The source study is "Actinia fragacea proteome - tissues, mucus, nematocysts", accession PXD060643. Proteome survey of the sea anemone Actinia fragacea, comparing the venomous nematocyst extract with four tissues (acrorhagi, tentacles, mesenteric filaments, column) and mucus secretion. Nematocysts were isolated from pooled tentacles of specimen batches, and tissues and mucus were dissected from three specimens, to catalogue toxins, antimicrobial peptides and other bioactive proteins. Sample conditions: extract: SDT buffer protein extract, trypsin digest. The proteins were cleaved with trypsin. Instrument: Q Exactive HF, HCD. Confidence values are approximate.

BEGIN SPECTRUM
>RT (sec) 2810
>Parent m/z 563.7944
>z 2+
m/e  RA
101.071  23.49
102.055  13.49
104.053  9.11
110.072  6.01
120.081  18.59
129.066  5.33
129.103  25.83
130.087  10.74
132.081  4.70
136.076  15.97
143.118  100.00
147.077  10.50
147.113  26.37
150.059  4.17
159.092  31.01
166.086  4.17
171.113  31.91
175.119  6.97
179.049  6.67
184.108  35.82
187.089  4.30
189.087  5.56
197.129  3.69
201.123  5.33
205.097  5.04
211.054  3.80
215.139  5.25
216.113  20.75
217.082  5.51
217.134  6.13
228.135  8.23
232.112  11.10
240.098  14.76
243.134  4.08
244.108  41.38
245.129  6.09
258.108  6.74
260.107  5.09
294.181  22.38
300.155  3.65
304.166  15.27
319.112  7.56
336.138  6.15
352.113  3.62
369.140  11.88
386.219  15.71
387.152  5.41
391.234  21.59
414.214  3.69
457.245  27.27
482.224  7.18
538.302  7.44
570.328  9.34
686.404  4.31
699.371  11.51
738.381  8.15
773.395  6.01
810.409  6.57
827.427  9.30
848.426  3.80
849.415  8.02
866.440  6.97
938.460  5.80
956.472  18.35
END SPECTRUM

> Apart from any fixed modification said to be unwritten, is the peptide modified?
No reportable modification.

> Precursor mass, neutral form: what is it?
Mass (neutral) 1125.574 Da, computed as (m/z − 1.00728) × 2.

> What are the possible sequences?
GIEQEIYFK
ID confidence: 0.99
Competing matches: n/a

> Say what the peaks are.
101.071: Q immonium | 102.055: E immonium | 120.081: F immonium | 129.103: y(1)-H2O | 130.087: y(1)-NH3 | 136.076: Y immonium | 143.118: a(2) | 147.113: y(1) | 171.113: b(2) | 294.181: y(2) | 300.155: b(3) | 369.140: internal EQE-H2O | 387.152: internal EQE | 414.214: y(6)++ | 457.245: y(3) | 570.328: y(4) | 699.371: y(5) | 810.409: y(6)-NH3 | 827.427: y(6) | 938.460: y(7)-H2O | 956.472: y(7)

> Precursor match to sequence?
Theoretical m/z 563.7926; mass error +3.2 ppm.

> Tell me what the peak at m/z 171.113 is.
m/z 171.113 represents b(2), namely the first 2 residues (GI), charge 1+.

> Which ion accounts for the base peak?
The ion observed at m/z 143.118 is a(2). It represents the first 2 residues (GI), charge 1+, minus CO.